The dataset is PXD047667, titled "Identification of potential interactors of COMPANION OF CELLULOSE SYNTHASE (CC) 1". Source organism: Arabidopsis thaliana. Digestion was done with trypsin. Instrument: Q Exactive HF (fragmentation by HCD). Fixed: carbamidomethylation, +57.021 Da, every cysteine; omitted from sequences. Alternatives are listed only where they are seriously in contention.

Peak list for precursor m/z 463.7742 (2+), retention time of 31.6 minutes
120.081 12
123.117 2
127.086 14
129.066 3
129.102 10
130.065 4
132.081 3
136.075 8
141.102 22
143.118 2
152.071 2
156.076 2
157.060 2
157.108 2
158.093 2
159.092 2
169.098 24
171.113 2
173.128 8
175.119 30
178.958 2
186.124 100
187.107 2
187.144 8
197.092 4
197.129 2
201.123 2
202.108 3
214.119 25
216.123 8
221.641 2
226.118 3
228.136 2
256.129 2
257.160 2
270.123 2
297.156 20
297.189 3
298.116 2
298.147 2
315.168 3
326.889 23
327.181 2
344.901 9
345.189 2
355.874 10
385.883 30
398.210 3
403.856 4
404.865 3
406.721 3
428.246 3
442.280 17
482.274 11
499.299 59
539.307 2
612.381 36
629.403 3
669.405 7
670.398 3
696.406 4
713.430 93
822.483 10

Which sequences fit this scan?
- NVTLGPAVR 99%

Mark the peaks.
141.102 = internal PA-CO | 143.118 = internal LG-CO | 157.108 = y1-H2O+ | 158.093 = y1-NH3+ | 169.098 = internal PA | 171.113 = internal LG | 173.128 = internal VT-CO | 175.119 = y1+ | 186.124 = a2+ | 197.092 = b2-NH3+ | 201.123 = internal VT | 214.119 = b2+ | 221.641 = y4++ | 226.118 = internal GPA | 257.160 = y2-NH3+ | 297.156 = b3-H2O+ | 315.168 = b3+ | 428.246 = b4+ | 442.280 = y4+ | 482.274 = y5-NH3+ | 499.299 = y5+ | 612.381 = y6+ | 696.406 = y7-NH3+ | 713.430 = y7+

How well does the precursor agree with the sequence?
-0.7 ppm, based on a calculated m/z of 463.7745.

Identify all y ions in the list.
y1, y4, y5, y6 and y7.

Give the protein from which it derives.
Small ribosomal subunit protein uS11x (RPS14C, P42036), residues 13 to 21; number of other genes with the same peptide: 2.

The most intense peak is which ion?
That peak, m/z 186.124, is a2+: the first 2 residues (NV), charge 1+, minus CO.